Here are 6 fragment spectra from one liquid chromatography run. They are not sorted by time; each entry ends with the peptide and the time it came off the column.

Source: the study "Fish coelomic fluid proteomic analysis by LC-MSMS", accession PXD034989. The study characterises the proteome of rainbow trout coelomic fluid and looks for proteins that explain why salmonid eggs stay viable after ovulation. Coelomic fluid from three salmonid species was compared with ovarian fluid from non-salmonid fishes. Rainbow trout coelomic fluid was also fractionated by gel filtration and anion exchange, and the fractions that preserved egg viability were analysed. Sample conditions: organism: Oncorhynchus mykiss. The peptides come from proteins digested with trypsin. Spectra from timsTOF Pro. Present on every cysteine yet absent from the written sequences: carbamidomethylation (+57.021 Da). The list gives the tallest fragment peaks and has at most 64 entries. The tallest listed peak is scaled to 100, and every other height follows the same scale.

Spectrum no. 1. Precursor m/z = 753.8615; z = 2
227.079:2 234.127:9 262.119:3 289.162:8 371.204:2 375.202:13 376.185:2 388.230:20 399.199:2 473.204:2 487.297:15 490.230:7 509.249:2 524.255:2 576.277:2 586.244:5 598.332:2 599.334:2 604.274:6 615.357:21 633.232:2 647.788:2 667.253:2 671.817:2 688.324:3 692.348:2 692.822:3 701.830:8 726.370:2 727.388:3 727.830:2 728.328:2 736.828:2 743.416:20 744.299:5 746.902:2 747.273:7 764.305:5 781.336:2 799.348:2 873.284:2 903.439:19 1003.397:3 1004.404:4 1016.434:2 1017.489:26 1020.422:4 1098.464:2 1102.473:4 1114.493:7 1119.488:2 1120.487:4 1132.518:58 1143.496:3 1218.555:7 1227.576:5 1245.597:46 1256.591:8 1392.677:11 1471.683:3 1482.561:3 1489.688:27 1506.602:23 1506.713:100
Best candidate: NFLDNCQQVVNR
P(correct): 0.99
Competing matches: n/a
Marked peaks: 234.127 -> a(2); 262.119 -> b(2); 289.162 -> y(2); 371.204 -> y(3)-NH3; 375.202 -> b(3); 376.185 -> int(FLD); 388.230 -> y(3); 473.204 -> b(4)-NH3; 487.297 -> y(4); 490.230 -> b(4); 509.249 -> y(8)++; 576.277 -> a(5); 598.332 -> y(5)-NH3; 604.274 -> b(5); 615.357 -> y(5); 688.324 -> y(11)-NH3++; 743.416 -> y(6); 747.273 -> b(6)-NH3; 764.305 -> b(6); 903.439 -> y(7); 1003.397 -> b(8)-NH3; 1004.404 -> b(8)-NH3 13C; 1017.489 -> y(8); 1020.422 -> b(8); 1102.473 -> b(9)-NH3; 1119.488 -> b(9); 1132.518 -> y(9); 1218.555 -> b(10); 1227.576 -> y(10)-H2O; 1245.597 -> y(10); 1392.677 -> y(11); 1506.713 -> p
Recorded at 24.9 min

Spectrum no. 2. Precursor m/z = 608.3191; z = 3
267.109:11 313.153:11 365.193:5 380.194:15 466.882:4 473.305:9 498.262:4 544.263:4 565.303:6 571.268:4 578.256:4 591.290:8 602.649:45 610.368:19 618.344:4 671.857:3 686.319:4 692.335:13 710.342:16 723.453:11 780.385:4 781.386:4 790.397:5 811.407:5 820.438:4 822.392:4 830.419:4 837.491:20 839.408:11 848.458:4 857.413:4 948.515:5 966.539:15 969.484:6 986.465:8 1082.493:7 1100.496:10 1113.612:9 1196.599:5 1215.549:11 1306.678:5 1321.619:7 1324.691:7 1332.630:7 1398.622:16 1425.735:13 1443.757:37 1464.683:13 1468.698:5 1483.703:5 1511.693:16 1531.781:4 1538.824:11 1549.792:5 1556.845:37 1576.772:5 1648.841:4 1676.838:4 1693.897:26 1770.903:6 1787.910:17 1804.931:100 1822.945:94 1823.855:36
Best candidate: EHITQTFENIHNLVK
P(correct): 0.99
Competing matches: n/a
Marked peaks: 267.109 -> b(2); 365.193 -> int(NIH); 380.194 -> b(3); 473.305 -> y(4); 565.303 -> y(14)+++; 591.290 -> b(5)-H2O; 602.649 -> p-NH3+++; 610.368 -> y(5); 671.857 -> y(11)++; 692.335 -> b(6)-H2O; 710.342 -> b(6); 723.453 -> y(6); 780.385 -> b(13)-H2O++; 830.419 -> b(14)-NH3++; 837.491 -> y(7); 839.408 -> b(7)-H2O; 857.413 -> b(7); 948.515 -> y(8)-H2O; 966.539 -> y(8); 986.465 -> b(8); 1082.493 -> b(9)-H2O; 1100.496 -> b(9); 1113.612 -> y(9); 1324.691 -> y(11)-H2O; 1332.630 -> b(11)-H2O; 1425.735 -> y(12)-H2O; 1443.757 -> y(12); 1464.683 -> b(12); 1538.824 -> y(13)-H2O; 1556.845 -> y(13); 1648.841 -> a(14); 1676.838 -> b(14); 1693.897 -> y(14); 1822.945 -> p
Recorded at 29.1 min

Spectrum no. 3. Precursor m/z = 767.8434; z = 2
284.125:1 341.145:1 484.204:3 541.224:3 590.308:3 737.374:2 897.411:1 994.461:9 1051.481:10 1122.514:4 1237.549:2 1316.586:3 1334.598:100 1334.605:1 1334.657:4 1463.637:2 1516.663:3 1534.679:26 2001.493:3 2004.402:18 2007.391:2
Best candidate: AEPDAGPCFGMVQR
P(correct): 0.99
Competing matches: n/a
Marked peaks: 284.125 -> int(PDA); 341.145 -> int(PDAG); 484.204 -> b(5); 541.224 -> b(6); 590.308 -> y(5); 737.374 -> y(6); 897.411 -> y(7); 994.461 -> y(8); 1051.481 -> y(9); 1122.514 -> y(10); 1237.549 -> y(11); 1316.586 -> y(12)-H2O; 1334.598 -> y(12); 1463.637 -> y(13); 1534.679 -> p
Recorded at 26.1 min

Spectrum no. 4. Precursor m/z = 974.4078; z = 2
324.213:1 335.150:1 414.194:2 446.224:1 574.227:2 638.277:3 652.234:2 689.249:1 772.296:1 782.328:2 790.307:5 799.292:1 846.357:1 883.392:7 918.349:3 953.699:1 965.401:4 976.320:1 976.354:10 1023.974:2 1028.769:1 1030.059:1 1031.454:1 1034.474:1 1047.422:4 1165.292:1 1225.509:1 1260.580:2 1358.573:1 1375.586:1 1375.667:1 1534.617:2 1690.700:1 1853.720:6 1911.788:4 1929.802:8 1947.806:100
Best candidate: EQGVCDTQFTGSTCETK
P(correct): 0.99
Competing matches: n/a
Marked peaks: 414.194 -> b(4); 574.227 -> b(5); 638.277 -> y(5); 689.249 -> b(6); 772.296 -> b(7)-H2O; 782.328 -> y(7); 790.307 -> b(7); 883.392 -> y(8); 918.349 -> b(8); 965.401 -> p-H2O++; 1047.422 -> b(9)-H2O; 1534.617 -> y(13); 1690.700 -> y(15); 1947.806 -> p
Recorded at 19.1 min

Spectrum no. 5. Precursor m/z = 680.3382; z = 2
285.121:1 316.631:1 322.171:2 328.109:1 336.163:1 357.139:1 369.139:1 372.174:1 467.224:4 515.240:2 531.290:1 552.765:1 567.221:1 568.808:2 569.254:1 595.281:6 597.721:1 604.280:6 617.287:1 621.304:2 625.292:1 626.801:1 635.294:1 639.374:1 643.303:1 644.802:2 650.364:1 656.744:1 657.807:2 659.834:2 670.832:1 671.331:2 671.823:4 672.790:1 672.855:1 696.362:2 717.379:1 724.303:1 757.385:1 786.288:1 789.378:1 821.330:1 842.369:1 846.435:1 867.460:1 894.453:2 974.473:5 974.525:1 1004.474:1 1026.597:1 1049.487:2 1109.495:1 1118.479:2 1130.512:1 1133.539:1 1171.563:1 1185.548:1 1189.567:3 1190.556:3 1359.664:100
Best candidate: GISQEQLHEYR
P(correct): 0.99
Competing matches: n/a
Marked peaks: 467.224 -> y(3); 515.240 -> b(5); 595.281 -> y(9)++; 604.280 -> y(4); 625.292 -> b(6)-H2O; 643.303 -> b(6); 671.331 -> p-H2O++; 671.823 -> p-NH3++; 717.379 -> y(5); 974.473 -> y(7); 1004.474 -> b(9)-H2O; 1171.563 -> y(9)-H2O; 1185.548 -> b(10); 1189.567 -> y(9); 1359.664 -> p
Recorded at 15.0 min

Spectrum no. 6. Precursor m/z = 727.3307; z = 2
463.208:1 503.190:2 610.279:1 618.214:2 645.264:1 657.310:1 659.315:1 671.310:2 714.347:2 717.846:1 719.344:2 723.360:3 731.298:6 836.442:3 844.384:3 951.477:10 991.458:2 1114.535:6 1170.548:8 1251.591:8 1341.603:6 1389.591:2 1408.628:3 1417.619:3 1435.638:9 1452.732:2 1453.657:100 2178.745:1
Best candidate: DSHYDLLFQCR
P(correct): 0.99
Competing matches: n/a
Marked peaks: 463.208 -> y(3); 503.190 -> b(4); 610.279 -> y(4); 618.214 -> b(5); 723.360 -> y(5); 731.298 -> b(6); 836.442 -> y(6); 844.384 -> b(7); 951.477 -> y(7); 991.458 -> b(8); 1114.535 -> y(8); 1251.591 -> y(9); 1453.657 -> p
Recorded at 29.3 min